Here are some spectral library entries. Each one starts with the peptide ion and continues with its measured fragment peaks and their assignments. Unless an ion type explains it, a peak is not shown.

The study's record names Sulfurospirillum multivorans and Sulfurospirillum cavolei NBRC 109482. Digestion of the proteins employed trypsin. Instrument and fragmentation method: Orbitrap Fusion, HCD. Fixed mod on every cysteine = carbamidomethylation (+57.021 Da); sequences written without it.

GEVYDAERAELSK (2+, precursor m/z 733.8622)
(129.102 61%) [y1-H2O]
(130.086 25%) [y1-NH3]
(136.076 29%) [Imm-Y]
(147.113 51%) [y1]
(159.076 27%) [a2]
(187.071 100%) [b2]
(201.087 14%) [int(AE)]
(216.134 17%) [y2-H2O]
(234.145 77%) [y2]
(258.145 22%) [a3]
(286.140 65%) [b3]
(314.171 15%) [int(AEL)]
(347.229 29%) [y3]
(378.166 11%) [int(VYD)]
(452.248 13%) [y8++]
(591.294 42%) [y10++]
(640.828 62%) [y11++]
(703.410 13%) [y6]
(724.855 21%) [prec-H2O++]
(725.355 22%) [prec-H2O++ M+1]
(832.453 16%) [y7]
(903.490 48%) [y8]
(920.411 11%) [b8]
(1000.510 10%) [y9-H2O]
(1018.517 77%) [y9]
(1120.490 63%) [b10]
(1181.580 89%) [y10]
(1205.581 12%) [a11]
(1233.575 44%) [b11]
(1280.651 16%) [y11]
(1320.608 25%) [b12]
P(correct): 0.99